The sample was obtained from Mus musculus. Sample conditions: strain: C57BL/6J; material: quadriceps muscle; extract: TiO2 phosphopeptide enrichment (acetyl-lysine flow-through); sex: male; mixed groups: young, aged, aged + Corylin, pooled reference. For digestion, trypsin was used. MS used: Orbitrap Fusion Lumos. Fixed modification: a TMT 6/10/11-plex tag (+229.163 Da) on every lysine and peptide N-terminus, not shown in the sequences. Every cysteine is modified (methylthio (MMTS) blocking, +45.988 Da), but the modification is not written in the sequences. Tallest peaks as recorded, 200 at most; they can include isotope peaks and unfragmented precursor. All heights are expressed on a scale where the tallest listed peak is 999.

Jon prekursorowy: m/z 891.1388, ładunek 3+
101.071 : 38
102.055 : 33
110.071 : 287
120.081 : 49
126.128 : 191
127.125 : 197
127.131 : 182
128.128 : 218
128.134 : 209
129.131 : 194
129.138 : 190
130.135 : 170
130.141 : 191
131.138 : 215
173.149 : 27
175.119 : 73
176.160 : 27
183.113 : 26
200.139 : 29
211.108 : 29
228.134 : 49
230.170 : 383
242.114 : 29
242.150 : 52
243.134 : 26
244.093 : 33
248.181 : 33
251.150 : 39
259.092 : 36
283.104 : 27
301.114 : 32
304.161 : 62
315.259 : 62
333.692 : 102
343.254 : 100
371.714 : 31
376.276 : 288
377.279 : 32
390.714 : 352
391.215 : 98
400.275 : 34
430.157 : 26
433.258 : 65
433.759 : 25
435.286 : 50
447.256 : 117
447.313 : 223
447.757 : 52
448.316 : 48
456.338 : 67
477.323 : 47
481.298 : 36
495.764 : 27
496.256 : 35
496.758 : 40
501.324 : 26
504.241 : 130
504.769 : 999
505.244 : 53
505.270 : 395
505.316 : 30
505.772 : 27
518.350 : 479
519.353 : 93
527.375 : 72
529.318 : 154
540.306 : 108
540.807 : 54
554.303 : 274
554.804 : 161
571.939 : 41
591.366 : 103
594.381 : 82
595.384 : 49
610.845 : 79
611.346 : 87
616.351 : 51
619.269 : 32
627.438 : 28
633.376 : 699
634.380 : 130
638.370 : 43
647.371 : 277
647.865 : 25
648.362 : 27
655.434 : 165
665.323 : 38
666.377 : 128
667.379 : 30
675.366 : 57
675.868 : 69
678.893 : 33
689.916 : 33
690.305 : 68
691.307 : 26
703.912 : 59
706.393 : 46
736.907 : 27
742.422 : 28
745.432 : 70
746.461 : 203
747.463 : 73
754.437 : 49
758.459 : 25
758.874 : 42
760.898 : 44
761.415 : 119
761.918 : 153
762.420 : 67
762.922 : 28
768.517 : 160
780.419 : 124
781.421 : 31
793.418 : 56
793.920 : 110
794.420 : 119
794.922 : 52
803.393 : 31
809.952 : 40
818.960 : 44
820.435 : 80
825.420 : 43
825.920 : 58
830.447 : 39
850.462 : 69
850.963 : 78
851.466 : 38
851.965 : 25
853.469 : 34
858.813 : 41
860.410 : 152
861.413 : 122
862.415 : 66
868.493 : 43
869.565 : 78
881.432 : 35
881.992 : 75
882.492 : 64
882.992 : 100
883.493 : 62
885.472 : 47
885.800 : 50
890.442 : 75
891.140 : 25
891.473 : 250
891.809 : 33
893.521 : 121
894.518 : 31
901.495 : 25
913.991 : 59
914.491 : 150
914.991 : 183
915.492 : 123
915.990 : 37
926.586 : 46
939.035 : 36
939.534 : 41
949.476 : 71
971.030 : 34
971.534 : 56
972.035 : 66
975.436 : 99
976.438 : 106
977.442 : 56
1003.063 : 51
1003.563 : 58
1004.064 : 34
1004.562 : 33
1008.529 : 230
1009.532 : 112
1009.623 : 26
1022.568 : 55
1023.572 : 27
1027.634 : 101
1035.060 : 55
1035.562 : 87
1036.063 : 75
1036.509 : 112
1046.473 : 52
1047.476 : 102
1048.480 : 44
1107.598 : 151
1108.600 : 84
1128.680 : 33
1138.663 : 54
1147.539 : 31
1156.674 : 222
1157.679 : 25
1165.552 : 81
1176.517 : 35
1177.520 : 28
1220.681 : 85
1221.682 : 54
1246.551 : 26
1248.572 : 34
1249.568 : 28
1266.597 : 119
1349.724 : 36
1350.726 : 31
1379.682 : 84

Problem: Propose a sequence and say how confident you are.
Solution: LGEHNIDVLEGGEQFIDAEK
Match probability: 98%
Lower-ranked matches: none

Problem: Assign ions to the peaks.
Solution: 376.28 [y1]; 505.32 [y2]; 343.25 [b1]; 400.28 [b2]; 529.32 [b3]; 666.38 [b4]; 333.69 [b4++]; 780.42 [b5]; 390.71 [b5++]; 447.26 [b6++]; 1008.53 [b7]; 504.77 [b7++]; 1107.60 [b8]; 554.30 [b8++]; 1220.68 [b9]; 610.85 [b9++]; 1349.72 [b10]; 675.37 [b10++]; 881.43 [y14-NH3++]; 648.36 [b4-H2O]; 495.76 [b7-H2O++]; 496.26 [b7-NH3++]; 315.26 [a1]; 501.32 [a3]; 891.14 [p+++]; 244.09 [internal-EGG]; 101.07 [imm(Q)]; 102.06 [imm(E)]; 110.07 [imm(H)]; 120.08 [imm(F)]; 230.17 [intact tag]; 126.13 [tag reporter]; 127.13 [tag reporter]; 127.13 [tag reporter]; 128.13 [tag reporter]; 128.13 [tag reporter]; 129.13 [tag reporter]; 129.14 [tag reporter]; 130.14 [tag reporter]; 130.14 [tag reporter]; 131.14 [tag reporter]; 377.28 [y1 13C]; 391.22 [b5++ 13C]; 447.76 [b6++ 13C]; 496.76 [b7-NH3++ 13C]; 505.27 [b7++ 13C]; 505.77 [b7++ 13C2]; 554.80 [b8++ 13C]; 611.35 [b9++ 13C]; 667.38 [b4 13C]; 675.87 [b10++ 13C]; 781.42 [b5 13C]; 1009.53 [b7 13C]; 1108.60 [b8 13C]; 1221.68 [b9 13C]; 1350.73 [b10 13C]